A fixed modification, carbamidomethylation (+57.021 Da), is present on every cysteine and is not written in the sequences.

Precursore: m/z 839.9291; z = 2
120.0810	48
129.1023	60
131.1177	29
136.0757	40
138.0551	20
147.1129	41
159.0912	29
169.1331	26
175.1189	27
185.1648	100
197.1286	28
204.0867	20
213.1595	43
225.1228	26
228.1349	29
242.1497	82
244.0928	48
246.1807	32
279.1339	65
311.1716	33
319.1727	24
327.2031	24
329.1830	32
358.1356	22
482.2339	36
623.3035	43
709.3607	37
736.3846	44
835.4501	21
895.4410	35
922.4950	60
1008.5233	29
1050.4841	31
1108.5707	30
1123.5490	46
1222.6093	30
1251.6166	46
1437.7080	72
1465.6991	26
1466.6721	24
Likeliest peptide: LQSVQDLWNLYSGR
Confidence in the match: very strong
Chemical formula: C75H115N21O23; Calculated mass: 1677.8475 Da; Protein's organism: Psylliodes chrysocephalus; Precursor neutral mass: 1677.844 Da
Fragment annotation:
- imm(Y), 136.0757
- imm(W), 159.0912
- y1, 175.1189
- b2-NH3, 225.1228
- b2, 242.1497
- b3-H2O, 311.1716
- y3, 319.1727
- b3, 329.1830
- y4, 482.2339
- y6, 709.3607
- y7, 895.4410
- y8, 1008.5233
- y9, 1123.5490
- y10, 1251.6166
- y12, 1437.7080

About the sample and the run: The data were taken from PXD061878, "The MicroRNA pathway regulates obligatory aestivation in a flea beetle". This one is from Psylliodes chrysocephalus. Conditions of this sample: material: whole body, adult females (pool of 4). Protease used: trypsin. The peptide ions were fragmented by HCD; the mass spectrometer was Q Exactive.